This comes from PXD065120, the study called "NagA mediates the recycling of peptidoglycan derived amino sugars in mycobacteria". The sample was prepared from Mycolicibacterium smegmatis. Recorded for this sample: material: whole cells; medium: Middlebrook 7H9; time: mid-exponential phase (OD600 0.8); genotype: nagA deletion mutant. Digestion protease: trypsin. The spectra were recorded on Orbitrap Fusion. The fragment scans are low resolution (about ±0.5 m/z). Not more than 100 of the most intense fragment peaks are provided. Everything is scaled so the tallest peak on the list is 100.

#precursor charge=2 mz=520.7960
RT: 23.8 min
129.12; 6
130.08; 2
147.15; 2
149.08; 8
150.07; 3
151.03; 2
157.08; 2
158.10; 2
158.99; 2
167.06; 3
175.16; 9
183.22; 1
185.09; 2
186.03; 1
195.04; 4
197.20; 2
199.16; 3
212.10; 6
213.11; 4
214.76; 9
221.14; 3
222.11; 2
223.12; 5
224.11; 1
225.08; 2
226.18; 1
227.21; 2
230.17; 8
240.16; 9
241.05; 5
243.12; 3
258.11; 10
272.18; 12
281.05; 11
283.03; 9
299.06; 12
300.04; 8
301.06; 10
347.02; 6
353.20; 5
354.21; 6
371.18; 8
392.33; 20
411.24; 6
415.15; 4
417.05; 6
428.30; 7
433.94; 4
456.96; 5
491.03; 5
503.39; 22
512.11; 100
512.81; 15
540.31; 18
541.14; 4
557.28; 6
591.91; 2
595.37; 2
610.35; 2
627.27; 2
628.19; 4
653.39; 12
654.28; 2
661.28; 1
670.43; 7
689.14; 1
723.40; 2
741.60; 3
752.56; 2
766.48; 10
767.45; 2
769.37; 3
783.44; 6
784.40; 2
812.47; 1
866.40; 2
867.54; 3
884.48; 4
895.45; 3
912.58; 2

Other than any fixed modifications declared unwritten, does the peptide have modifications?
No modifications to list.

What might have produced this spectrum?
* QELIERPR: very strong

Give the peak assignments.
175.16	y1+
272.18	y2+
428.30	y3+
557.28	y4+
670.43	y5+
783.44	y6+
392.33	y6++
912.58	y7+
258.11	b2+
371.18	b3+
769.37	b6+
157.08	y1-H2O+
411.24	y3-NH3+
540.31	y4-NH3+
653.39	y5-NH3+
766.48	y6-NH3+
240.16	b2-H2O+
353.20	b3-H2O+
354.21	b3-NH3+
230.17	a2+
512.11	precursor-H2O++
541.14	y4-NH3+ isotope
654.28	y5-NH3+ isotope
767.45	y6-NH3+ isotope
784.40	y6+ isotope